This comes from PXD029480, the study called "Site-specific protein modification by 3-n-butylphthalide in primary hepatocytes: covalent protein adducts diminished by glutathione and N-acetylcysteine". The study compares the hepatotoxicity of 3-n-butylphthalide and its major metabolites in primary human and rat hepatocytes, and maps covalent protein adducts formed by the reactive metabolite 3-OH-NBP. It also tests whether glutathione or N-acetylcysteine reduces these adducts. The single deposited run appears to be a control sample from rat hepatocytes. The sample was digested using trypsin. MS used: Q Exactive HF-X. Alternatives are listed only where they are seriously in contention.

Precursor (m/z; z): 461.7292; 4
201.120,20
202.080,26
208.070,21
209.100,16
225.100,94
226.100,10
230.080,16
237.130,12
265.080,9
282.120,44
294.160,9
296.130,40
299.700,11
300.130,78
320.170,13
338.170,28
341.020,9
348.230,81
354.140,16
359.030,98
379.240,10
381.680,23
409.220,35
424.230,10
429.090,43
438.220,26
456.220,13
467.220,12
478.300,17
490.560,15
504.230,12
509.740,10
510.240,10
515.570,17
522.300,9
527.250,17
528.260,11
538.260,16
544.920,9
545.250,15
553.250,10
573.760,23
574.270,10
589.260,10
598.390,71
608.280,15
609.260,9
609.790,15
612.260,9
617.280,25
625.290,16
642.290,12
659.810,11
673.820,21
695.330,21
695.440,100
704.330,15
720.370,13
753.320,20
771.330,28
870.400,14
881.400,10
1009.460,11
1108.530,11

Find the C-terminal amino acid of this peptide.
G = glycine.

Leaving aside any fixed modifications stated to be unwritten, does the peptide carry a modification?
None.

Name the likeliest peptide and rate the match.
VISHAISEHVEDAGVHSG - secure, 99%

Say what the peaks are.
y3 = 300.130, y5 = 456.220, y6 = 527.250, y7 = 642.290, y8 = 771.330, y9 = 870.400, y10++ = 504.230, y12++ = 612.260, y14++ = 704.330, y15+++ = 515.570, y3-H2O = 282.120, y8-H2O = 753.320, y13-H2O++ = 659.810, y14-H2O++ = 695.330, int SEH = 354.140, int ISHA = 409.220